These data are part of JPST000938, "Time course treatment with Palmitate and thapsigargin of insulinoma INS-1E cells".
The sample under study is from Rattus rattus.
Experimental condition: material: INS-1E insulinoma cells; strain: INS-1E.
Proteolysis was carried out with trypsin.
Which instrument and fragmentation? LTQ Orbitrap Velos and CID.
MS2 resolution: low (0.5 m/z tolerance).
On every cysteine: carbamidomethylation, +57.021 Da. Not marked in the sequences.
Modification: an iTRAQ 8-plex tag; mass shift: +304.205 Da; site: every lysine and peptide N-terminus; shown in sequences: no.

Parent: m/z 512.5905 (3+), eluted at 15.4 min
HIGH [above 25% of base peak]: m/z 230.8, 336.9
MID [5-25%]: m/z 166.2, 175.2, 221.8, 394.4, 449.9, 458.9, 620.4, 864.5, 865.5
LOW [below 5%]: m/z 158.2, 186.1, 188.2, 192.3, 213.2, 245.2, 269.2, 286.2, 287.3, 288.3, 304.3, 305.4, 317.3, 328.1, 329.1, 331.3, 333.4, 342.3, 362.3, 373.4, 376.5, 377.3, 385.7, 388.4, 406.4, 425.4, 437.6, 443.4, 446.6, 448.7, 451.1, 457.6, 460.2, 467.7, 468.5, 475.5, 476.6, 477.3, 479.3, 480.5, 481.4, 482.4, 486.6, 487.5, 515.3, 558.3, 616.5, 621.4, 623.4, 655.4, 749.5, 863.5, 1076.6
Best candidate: TVDEDPDERR (prob. 99%)
Calculated mass: 1534.7530 Da; Explained intensity: 74%; Bonds covered: 8 of 9; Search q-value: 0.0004; Neutral mass: 1534.750 Da
Annotated peaks:
- 158.2: y(1)-NH3
- 166.2: y(2)(2+)
- 175.2: y(1)
- 221.8: y(3)-H2O(2+)
- 230.8: y(3)(2+)
- 288.3: y(4)(2+)
- 331.3: y(2)
- 336.9: y(5)(2+)
- 394.4: y(6)(2+)
- 406.4: b(1)
- 443.4: y(3)-NH3
- 449.9: y(7)-H2O(2+)
- 458.9: y(7)(2+)
- 460.2: y(3)
- 477.3: a(2)
- 620.4: b(3)
- 621.4: b(3) iso1
- 749.5: b(4)
- 864.5: b(5)
- 865.5: b(5) iso1
- 1076.6: b(7)